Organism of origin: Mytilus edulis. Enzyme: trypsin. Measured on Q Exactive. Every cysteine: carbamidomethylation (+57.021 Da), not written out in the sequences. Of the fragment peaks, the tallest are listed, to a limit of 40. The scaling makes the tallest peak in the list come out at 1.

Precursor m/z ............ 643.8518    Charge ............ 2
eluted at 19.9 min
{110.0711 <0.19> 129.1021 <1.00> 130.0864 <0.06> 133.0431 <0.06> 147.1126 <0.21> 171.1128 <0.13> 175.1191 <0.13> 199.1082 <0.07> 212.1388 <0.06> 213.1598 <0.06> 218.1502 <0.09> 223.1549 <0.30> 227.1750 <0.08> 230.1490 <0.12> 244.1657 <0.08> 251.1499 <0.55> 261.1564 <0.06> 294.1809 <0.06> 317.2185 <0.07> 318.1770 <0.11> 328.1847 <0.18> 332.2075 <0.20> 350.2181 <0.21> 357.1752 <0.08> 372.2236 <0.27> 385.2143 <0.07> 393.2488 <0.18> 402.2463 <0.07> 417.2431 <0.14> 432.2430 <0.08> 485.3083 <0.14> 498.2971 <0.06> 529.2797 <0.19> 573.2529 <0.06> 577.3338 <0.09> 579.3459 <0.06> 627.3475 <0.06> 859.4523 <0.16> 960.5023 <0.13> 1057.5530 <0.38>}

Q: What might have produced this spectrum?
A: TKPTGTTDLPAGK (99%)

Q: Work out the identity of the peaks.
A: 147.1126 -> y1, 372.2236 -> y4, 485.3083 -> y5, 859.4523 -> y9, 960.5023 -> y10, 1057.5530 -> y11, 529.2797 -> y11^2, 230.1490 -> b2, 129.1021 -> y1-H2O, 130.0864 -> y1-NH3, 212.1388 -> b2-H2O, 357.1752 -> internal PTGT, 573.2529 -> internal PTGTTD

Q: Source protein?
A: Translocon-associated protein subunit alpha (MEDL_60177, A0A8S3V1R7), residues 73 to 85.

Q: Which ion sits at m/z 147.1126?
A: m/z 147.1126 is identified as y1, representing the last residue (K), charge 1+.